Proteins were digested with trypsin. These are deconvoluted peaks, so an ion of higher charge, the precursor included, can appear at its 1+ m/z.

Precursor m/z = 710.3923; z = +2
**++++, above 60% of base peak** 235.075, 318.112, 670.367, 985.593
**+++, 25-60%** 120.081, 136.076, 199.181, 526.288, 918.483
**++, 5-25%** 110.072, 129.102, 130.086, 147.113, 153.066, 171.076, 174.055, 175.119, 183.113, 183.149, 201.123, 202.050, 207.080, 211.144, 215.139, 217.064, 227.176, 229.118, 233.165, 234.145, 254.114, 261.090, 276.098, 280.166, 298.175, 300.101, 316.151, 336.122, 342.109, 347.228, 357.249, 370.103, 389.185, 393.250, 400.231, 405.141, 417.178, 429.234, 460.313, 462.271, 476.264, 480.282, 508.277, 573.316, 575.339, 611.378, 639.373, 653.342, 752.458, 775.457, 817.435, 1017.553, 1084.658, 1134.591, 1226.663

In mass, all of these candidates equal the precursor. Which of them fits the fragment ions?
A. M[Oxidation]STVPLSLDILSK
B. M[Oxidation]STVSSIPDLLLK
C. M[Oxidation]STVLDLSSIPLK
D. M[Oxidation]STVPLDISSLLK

Final answer: A, M[Oxidation]STVPLSLDILSK.

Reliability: 99%
Peak annotations:
147.113: y(1)
234.145: y(2)
347.228: y(3)
460.313: y(4)
575.339: y(5)
775.457: y(7)
985.593: y(9)
1084.658: y(10)
235.075: b(2)
336.122: b(3)
129.102: y(1)-H2O
130.086: y(1)-NH3
171.076: b(2)-CH4SO
217.064: b(2)-H2O
318.112: b(3)-H2O
417.178: b(4)-H2O
207.080: a(2)
280.166: int. TVP-H2O
298.175: int. TVP
316.151: int. SLD
429.234: int. LSLD
526.288: int. PLSLD
639.373: int. PLSLDI